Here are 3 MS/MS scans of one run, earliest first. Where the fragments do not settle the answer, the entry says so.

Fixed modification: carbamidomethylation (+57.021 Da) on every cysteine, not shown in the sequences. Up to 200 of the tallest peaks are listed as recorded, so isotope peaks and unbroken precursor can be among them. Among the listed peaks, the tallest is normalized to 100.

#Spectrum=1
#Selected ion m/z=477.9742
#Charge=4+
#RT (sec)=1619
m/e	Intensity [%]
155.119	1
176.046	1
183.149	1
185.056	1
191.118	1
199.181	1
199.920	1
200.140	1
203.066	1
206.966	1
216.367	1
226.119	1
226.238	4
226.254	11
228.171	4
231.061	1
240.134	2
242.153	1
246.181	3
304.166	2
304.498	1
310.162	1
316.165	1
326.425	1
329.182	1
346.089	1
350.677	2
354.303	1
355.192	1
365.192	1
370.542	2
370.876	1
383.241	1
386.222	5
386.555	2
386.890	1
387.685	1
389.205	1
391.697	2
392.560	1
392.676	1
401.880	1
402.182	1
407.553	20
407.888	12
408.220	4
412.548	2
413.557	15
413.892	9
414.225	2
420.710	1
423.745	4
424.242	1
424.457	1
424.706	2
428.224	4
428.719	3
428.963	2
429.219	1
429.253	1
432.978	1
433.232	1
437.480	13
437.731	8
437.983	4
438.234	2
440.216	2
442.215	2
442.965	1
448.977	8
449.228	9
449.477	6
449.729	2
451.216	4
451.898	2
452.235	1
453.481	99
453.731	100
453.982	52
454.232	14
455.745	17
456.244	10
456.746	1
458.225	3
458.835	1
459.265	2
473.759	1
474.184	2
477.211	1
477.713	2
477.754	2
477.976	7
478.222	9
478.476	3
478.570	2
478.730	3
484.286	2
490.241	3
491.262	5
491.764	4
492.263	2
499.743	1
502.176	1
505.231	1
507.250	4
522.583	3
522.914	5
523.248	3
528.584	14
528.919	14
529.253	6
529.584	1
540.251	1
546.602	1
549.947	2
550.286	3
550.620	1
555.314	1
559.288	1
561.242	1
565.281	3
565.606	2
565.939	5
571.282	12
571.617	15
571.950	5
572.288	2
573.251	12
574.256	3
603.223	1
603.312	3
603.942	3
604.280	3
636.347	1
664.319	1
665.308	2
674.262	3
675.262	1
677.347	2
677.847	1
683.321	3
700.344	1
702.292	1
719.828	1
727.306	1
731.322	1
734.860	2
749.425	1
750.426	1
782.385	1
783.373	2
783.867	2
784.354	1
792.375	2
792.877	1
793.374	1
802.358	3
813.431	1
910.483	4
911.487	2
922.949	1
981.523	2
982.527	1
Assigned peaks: 246.181 -> y2 | 383.241 -> y3 | 484.286 -> y4 | 316.165 -> y5++ | 540.251 -> y9++ | 561.242 -> y14+++ | 603.942 -> y15+++ | 228.171 -> b2 | 458.225 -> b4 | 573.251 -> b5 | 702.292 -> b6 | 451.216 -> b8++ | 499.743 -> b9++ | 700.344 -> y6-H3PO4 | 350.677 -> y6-H3PO4++ | 813.431 -> y7-H3PO4 | 910.483 -> y8-H3PO4 | 455.745 -> y8-H3PO4++ | 981.523 -> y9-H3PO4 | 491.262 -> y9-H3PO4++ | 555.314 -> y10-H3PO4++ | 677.347 -> y12-H3PO4++ | 734.860 -> y13-H3PO4++ | 792.375 -> y14-H3PO4++ | 440.216 -> b4-H2O | 442.215 -> b8-H2O++ | 664.319 -> b12-H3PO4++ | 783.373 -> b14-H3PO4++ | 453.481 -> p-H3PO4++++ | 477.976 -> p++++ | 329.182 -> int. EKA | 346.089 -> int. DDD | 474.184 -> int. KDDD | 453.731 -> p-H3PO4++++ iso1 | 453.982 -> p-H3PO4++++ iso2 | 454.232 -> p-H3PO4++++ iso3 | 456.244 -> y8-H3PO4++ iso1 | 456.746 -> y8-H3PO4++ iso2 | 478.222 -> p++++ iso1 | 478.476 -> p++++ iso2 | 478.730 -> p++++ iso3 | 491.764 -> y9-H3PO4++ iso1 | 492.263 -> y9-H3PO4++ iso2 | 574.256 -> b5 iso1 | 604.280 -> y15+++ iso1 | 677.847 -> y12-H3PO4++ iso1 | 792.877 -> y14-H3PO4++ iso1 | 793.374 -> y14-H3PO4++ iso2 | 911.487 -> y8-H3PO4 iso1 | 982.527 -> y9-H3PO4 iso1
Best hit: VKDDDEKAPLS[Phospho]M[Oxidation]THVK [0.95]
Precursor mass error: -1.2 ppm

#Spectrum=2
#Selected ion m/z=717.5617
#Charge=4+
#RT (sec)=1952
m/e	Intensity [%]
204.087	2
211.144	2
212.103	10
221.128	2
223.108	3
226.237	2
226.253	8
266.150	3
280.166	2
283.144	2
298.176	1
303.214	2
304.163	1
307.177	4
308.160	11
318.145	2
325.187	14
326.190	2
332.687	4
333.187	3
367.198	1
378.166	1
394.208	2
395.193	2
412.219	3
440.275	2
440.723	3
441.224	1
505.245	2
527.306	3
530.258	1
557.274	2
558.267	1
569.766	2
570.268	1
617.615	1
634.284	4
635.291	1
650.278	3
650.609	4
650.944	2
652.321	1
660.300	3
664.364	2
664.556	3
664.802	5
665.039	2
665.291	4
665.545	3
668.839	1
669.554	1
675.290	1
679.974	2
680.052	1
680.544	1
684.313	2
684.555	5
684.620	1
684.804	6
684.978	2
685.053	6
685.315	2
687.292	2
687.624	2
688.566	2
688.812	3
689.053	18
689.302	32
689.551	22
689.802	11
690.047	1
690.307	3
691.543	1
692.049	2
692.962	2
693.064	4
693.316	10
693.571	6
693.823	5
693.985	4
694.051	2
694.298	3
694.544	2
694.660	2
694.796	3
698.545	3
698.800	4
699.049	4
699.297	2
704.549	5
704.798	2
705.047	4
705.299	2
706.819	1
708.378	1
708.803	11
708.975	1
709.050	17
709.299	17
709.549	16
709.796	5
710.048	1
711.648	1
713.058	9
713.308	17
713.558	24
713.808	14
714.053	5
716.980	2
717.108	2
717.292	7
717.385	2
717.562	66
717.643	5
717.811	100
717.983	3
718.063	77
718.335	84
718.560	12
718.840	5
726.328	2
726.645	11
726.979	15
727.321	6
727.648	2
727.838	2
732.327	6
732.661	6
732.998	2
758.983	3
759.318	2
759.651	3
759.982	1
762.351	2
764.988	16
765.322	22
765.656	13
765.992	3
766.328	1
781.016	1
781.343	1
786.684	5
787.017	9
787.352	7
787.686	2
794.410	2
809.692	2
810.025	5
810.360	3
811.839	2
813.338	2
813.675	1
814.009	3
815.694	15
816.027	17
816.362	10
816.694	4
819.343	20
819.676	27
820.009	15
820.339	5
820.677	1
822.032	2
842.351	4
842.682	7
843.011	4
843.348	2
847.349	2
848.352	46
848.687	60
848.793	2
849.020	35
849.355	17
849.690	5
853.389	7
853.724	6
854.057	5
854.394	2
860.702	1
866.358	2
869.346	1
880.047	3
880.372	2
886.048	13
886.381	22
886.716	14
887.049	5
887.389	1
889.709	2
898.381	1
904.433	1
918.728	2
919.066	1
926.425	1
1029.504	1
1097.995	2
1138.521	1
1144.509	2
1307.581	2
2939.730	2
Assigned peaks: 303.214 -> y2 | 440.275 -> y3 | 527.306 -> y4 | 664.364 -> y5 | 332.687 -> y5++ | 440.723 -> y7++ | 505.245 -> y8++ | 1138.521 -> y9 | 569.766 -> y9++ | 634.284 -> y10++ | 650.278 -> y16+++ | 692.962 -> y17+++ | 726.645 -> y18+++ | 764.988 -> y19+++ | 819.343 -> y20+++ | 848.352 -> y21+++ | 886.048 -> y22+++ | 689.053 -> y23++++ | 212.103 -> b2 | 325.187 -> b3 | 412.219 -> b4 | 898.381 -> b23+++ | 1097.995 -> y19-H3PO4++ | 307.177 -> b3-H2O | 308.160 -> b3-NH3 | 394.208 -> b4-H2O | 395.193 -> b4-NH3 | 557.274 -> b5-H2O | 693.064 -> p-H3PO4++++ | 713.058 -> p-H2O++++ | 713.308 -> p-NH3++++ | 717.562 -> p++++ | 280.166 -> int. PLS-H2O | 298.176 -> int. PLS | 326.190 -> b3 iso1 | 333.187 -> y5++ iso1 | 441.224 -> y7++ iso1 | 570.268 -> y9++ iso1 | 650.609 -> y16+++ iso1 | 650.944 -> y16+++ iso2 | 689.302 -> y23++++ iso1 | 689.551 -> y23++++ iso2 | 689.802 -> y23++++ iso3 | 693.316 -> p-H3PO4++++ iso1 | 693.571 -> p-H3PO4++++ iso2 | 693.823 -> p-H3PO4++++ iso3 | 713.558 -> p-NH3++++ iso1 | 713.808 -> p-NH3++++ iso2 | 714.053 -> p-NH3++++ iso3 | 717.811 -> p++++ iso1 | 718.063 -> p++++ iso2 | 726.979 -> y18+++ iso1 | 765.322 -> y19+++ iso1 | 765.656 -> y19+++ iso2 | 765.992 -> y19+++ iso3 | 819.676 -> y20+++ iso1 | 820.009 -> y20+++ iso2 | 820.339 -> y20+++ iso3 | 848.687 -> y21+++ iso1 | 849.020 -> y21+++ iso2 | 849.355 -> y21+++ iso3 | 886.381 -> y22+++ iso1 | 886.716 -> y22+++ iso2 | 887.049 -> y22+++ iso3
Best hit: NPLSYDTQGRDSS[Phospho]VEEESEHSHKR [0.40]; else NPLSYDTQGRDS[Phospho]SVEEESEHSHKR [0.35]; else NPLSYDT[Phospho]QGRDSSVEEESEHSHKR [0.25]
The doubt is over which residue is modified.

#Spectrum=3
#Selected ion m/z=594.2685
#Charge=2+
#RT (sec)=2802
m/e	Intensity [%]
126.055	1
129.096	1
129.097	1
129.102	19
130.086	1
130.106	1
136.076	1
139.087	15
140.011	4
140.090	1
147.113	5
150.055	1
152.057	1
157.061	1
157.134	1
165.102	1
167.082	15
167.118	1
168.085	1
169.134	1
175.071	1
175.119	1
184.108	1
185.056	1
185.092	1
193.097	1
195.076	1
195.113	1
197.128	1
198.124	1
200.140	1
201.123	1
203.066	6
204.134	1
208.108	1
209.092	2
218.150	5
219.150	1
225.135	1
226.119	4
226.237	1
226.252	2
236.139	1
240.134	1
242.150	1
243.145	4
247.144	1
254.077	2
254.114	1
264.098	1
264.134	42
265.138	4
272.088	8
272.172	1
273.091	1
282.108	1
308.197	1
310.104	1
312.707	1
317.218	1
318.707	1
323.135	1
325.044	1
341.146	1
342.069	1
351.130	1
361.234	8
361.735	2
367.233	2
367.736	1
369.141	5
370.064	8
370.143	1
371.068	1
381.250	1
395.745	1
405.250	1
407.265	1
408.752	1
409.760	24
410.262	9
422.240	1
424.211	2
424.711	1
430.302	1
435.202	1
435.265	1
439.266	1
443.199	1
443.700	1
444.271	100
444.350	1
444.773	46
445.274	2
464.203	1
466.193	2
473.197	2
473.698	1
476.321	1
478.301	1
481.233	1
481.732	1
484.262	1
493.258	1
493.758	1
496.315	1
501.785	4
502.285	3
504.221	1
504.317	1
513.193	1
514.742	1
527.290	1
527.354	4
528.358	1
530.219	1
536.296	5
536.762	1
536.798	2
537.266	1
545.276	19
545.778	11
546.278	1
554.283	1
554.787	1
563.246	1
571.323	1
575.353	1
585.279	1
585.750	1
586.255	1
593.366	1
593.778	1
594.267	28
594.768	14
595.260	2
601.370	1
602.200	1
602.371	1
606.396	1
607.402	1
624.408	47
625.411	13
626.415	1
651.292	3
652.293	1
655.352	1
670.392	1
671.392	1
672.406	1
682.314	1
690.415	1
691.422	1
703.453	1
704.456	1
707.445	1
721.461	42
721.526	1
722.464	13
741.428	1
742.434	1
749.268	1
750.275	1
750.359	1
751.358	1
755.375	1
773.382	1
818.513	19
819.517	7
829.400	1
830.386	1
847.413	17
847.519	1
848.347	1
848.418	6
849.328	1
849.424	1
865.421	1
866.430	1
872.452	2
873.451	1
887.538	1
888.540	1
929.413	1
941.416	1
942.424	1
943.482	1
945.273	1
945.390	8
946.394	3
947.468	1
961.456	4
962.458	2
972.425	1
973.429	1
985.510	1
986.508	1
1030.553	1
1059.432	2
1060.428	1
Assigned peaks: 175.119 -> y1 | 435.202 -> y3 | 602.200 -> y4 | 749.268 -> y5 | 945.390 -> y7 | 473.197 -> y7++ | 1059.432 -> y8 | 530.219 -> y8++ | 243.145 -> b2 | 439.266 -> b4 | 504.221 -> y4-H3PO4 | 651.292 -> y5-H3PO4 | 750.359 -> y6-H3PO4 | 847.413 -> y7-H3PO4 | 424.211 -> y7-H3PO4++ | 961.456 -> y8-H3PO4 | 481.233 -> y8-H3PO4++ | 225.135 -> b2-H2O | 226.119 -> b2-NH3 | 422.240 -> b4-NH3 | 655.352 -> b6-H3PO4 | 545.276 -> p-H3PO4++ | 585.750 -> p-NH3++ | 594.267 -> p++ | 424.711 -> y7-H3PO4++ iso1 | 473.698 -> y7++ iso1 | 481.732 -> y8-H3PO4++ iso1 | 545.778 -> p-H3PO4++ iso1 | 546.278 -> p-H3PO4++ iso2 | 586.255 -> p-NH3++ iso1 | 594.768 -> p++ iso1 | 652.293 -> y5-H3PO4 iso1 | 750.275 -> y5 iso1 | 751.358 -> y6-H3PO4 iso1 | 848.418 -> y7-H3PO4 iso1 | 849.424 -> y7-H3PO4 iso2 | 946.394 -> y7 iso1 | 962.458 -> y8-H3PO4 iso1 | 1060.428 -> y8 iso1
Best hit: KNPVFS[Phospho]MER [0.90]
Precursor mass error: +1.6 ppm

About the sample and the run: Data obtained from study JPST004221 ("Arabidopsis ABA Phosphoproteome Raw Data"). Material from Arabidopsis thaliana was analysed. Recorded for this sample: strain: Col-0; genotype: wild type; material: shoot; treatment: abscisic acid (ABA); dose: 50 µM; time: 90 min; extract: phosphopeptide enrichment (HAMMOC). The enzyme used for digestion was trypsin. Fragmentation by HCD; spectra measured on Q Exactive.